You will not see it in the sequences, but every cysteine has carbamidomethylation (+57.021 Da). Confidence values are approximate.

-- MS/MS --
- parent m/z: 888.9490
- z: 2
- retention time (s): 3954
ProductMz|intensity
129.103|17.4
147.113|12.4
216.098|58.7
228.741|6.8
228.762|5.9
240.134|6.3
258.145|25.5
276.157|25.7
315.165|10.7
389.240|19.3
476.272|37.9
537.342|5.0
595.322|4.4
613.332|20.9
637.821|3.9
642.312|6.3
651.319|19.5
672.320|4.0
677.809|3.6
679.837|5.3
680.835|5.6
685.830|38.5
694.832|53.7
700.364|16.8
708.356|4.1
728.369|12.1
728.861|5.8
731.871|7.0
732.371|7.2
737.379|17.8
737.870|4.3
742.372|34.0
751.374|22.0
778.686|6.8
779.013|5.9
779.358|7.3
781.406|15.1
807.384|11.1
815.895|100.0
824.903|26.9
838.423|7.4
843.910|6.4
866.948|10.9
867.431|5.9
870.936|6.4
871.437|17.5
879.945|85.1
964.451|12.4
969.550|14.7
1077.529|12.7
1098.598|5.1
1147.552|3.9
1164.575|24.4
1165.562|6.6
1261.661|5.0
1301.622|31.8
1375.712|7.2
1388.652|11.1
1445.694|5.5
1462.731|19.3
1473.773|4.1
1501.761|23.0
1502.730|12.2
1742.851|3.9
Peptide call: TNVSNYERLSHSIEK
Match probability: 99%
Modified residues: none
Monoisotopic mass: 1775.8802 Da
Explained intensity: 80%
Protein match: Retinol dehydrogenase 7 (Rdh7, O88451)
Organism: Mus musculus
Fragment matches: 129.103 is y1-H2O; 147.113 is y1; 216.098 is b2; 258.145 is y2-H2O; 276.157 is y2; 315.165 is b3; 389.240 is y3; 476.272 is y4; 595.322 is y5-H2O; 613.332 is y5; 642.312 is b11-H2O^2; 651.319 is b11^2; 679.837 is y11-NH3^2; 685.830 is b12-H2O^2; 694.832 is b12^2; 700.364 is y6; 731.871 is y12^2; 732.371 is y12^2 iso1; 742.372 is b13-H2O^2; 751.374 is b13^2; 781.406 is y13^2; 807.384 is b14-NH3^2; 815.895 is b14^2; 838.423 is y14^2; 879.945 is precursor-H2O^2; 964.451 is b8; 969.550 is y8; 1077.529 is b9; 1098.598 is y9; 1147.552 is b10-NH3; 1164.575 is b10; 1261.661 is y10; 1301.622 is b11; 1375.712 is y11; 1388.652 is b12; 1445.694 is y12-NH3; 1462.731 is y12; 1501.761 is b13

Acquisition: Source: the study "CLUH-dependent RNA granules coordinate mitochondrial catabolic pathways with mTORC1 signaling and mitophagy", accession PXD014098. The biological source of the sample is Mus musculus. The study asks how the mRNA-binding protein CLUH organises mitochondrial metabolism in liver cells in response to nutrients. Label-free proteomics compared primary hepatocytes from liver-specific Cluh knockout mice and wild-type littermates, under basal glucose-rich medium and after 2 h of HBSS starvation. Proteins were subjected to digestion with trypsin. The spectra come from Q Exactive, and fragmentation was by HCD.